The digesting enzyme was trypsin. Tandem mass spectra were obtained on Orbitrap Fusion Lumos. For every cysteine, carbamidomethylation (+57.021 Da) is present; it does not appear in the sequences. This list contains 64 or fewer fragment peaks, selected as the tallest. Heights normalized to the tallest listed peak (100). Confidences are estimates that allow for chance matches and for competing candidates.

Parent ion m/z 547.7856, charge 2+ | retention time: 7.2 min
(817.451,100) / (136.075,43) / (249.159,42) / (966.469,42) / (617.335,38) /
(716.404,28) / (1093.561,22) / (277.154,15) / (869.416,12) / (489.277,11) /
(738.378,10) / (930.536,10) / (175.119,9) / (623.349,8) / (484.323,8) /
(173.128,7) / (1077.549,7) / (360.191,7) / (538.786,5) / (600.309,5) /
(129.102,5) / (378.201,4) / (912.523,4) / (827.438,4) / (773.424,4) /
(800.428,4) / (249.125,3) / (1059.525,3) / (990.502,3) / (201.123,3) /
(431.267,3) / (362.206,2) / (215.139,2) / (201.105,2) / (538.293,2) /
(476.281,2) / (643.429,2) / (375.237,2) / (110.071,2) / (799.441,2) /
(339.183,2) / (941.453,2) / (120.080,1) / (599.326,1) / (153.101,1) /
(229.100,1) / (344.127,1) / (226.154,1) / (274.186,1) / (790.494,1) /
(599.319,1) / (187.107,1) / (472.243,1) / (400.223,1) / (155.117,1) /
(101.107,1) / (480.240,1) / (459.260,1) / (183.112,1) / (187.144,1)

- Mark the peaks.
  y(8) 966.469 | y(7) 869.416 | y(6) 738.378 | y(1) 175.119 | y(5) 623.349 | y(4) 476.281 | b(3)-18 339.183 | Imm-F 120.080 | b(2) 226.154 | a(1) 101.107 | y(4)-17 459.260

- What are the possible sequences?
  1. KPMDFSTIR 99%

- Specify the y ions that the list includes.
  y1, y4, y5, y6, y7 and y8.

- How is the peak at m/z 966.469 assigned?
  The peak at m/z 966.469 comes from y(8), that is, the last 8 residues (PMDFSTIR), charge 1+.

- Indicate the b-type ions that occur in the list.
  b2.

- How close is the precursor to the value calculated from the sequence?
  The deviation from the calculated m/z of 547.7868 is -2.2 ppm.